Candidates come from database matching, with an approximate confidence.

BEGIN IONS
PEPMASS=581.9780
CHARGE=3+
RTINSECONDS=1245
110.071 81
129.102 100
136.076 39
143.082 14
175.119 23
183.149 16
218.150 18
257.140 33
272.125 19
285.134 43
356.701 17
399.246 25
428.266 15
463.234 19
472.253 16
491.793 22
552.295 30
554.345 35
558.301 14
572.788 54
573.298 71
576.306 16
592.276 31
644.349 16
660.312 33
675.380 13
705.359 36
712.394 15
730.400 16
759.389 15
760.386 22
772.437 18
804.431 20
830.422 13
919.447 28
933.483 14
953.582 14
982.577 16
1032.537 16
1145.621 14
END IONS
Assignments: 218.150 is y2 +KA, 675.380 is y7, 804.431 is y8 +E, 919.447 is y9 +D, 1032.537 is y10 +I, 1145.621 is y11 +L, 730.400 is y13++ +WK, 285.134 is b2 +HF, 712.394 is b5 +WKL, 356.701 is b5++, 472.253 is y5-H2O, 257.140 is a2, 576.306 is p-NH3+++, 428.266 is internal-WKL, 110.071 is imm. H
Possible identities:
  HFWKLIDEGKNASKA, 0.99
PTMs: none
Molecular formula: C80H122N22O22
Calculated monoisotopic mass: 1742.9104 Da
Mass error: +1.0 ppm
Share of listed intensity explained: 34%
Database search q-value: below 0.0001
Protein: Type II toxin-antitoxin system RelE/ParE family toxin (Amuc_0462, B2UNI8)
Location: 108-122
Species: Akkermansia muciniphila
Measured neutral mass: 1742.912 Da

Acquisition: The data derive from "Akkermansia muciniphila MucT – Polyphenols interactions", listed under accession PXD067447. The sample was taken from Akkermansia muciniphila ATCC BAA-835. Conditions of this sample: strain: MucT (ATCC BAA-835); material: cells; medium: basal medium; treatment: vehicle control; time: 21 h. Proteolytic enzyme: trypsin. Acquisition: HCD on Orbitrap Exploris 480.